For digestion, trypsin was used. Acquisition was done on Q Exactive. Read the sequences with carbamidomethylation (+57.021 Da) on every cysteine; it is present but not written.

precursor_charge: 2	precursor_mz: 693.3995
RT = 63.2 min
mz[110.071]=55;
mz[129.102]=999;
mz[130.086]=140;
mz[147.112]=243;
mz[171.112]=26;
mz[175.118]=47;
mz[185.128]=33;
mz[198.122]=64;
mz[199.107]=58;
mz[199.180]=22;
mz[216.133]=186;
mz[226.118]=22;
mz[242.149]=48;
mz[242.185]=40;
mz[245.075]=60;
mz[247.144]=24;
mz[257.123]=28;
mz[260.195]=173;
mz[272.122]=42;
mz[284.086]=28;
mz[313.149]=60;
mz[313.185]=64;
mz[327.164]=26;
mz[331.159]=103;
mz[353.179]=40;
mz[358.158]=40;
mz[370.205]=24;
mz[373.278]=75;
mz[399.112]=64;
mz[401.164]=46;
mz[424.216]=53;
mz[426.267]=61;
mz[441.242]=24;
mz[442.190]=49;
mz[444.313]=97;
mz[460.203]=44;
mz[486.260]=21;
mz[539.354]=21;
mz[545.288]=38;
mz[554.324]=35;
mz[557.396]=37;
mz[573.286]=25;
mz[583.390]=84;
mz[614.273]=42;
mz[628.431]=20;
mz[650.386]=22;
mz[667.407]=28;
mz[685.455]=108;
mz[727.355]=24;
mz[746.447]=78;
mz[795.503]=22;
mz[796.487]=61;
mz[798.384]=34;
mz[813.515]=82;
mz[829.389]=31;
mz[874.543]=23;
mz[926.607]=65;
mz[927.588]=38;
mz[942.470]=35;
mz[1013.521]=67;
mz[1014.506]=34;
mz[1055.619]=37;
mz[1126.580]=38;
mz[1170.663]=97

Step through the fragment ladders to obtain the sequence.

Precursor: m/z 693.3995; charge: 2+; neutral mass: 1384.784 Da.

From the C-terminus, the y series, with water plus one proton (19.018) as its origin:
y1 147.112: +128.094 = K
y2 260.195: +113.083 = L/I
y3 373.278: +113.083 = L/I
y4 444.313: +71.035 = A
y5 557.396: +113.083 = L/I
y6 628.431: +71.035 = A
y7 685.455: +57.024 = G
y8 813.515: +128.060 = Q
y9 926.607: +113.092 = L/I
y11 1170.663: +244.056 = tentatively D + E, order unknown
End of the y ladder to MH+: 215.13 = tentatively K + S, order unknown

Start at 1.007 (a proton) and follow the b series from the N-terminus:
b2 216.133: +215.126 = tentatively K + S, order unknown
b3 331.159: +115.026 = D
b4 460.203: +129.044 = E
b5 573.286: +113.083 = L/I
b(n) 829.389: +256.103 = tentatively Q + Q
b(n) 942.470: +113.081 = L/I
b(n) 1013.521: +71.051 = A
Mass difference, last b ion to MH+ minus H2O: 354.26 = a gap of unknown composition

Putting the steps together: [215.126 Da]DELQGALALLK. This is not a full sequence. I and L are not distinguished.

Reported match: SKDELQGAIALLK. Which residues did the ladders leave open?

215.126 Da is SK, whose residues add up to 215.127.
Peptide mass: 1384.793 Da (calculated).

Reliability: very high
What each peak is: 129.102 [y1-H2O+], 130.086 [y1-NH3+], 147.112 [y1+], 185.128 [int. AI], 198.122 [b2-H2O+], 199.107 [b2-NH3+], 216.133 [b2+], 242.149 [int. LQ], 242.185 [y2-H2O+], 245.075 [int. DE], 257.123 [int. QGA], 260.195 [y2+], 313.149 [b3-H2O+], 313.185 [int. GAIA], 331.159 [b3+], 358.158 [int. DEL], 370.205 [int. LQGA], 373.278 [y3+], 442.190 [b4-H2O+], 444.313 [y4+], 460.203 [b4+], 545.288 [a5+], 557.396 [y5+], 573.286 [b5+], 628.431 [y6+], 685.455 [y7+], 796.487 [y8-NH3+], 813.515 [y8+], 829.389 [b8+], 926.607 [y9+], 942.470 [b9+], 1013.521 [b10+], 1170.663 [y11+]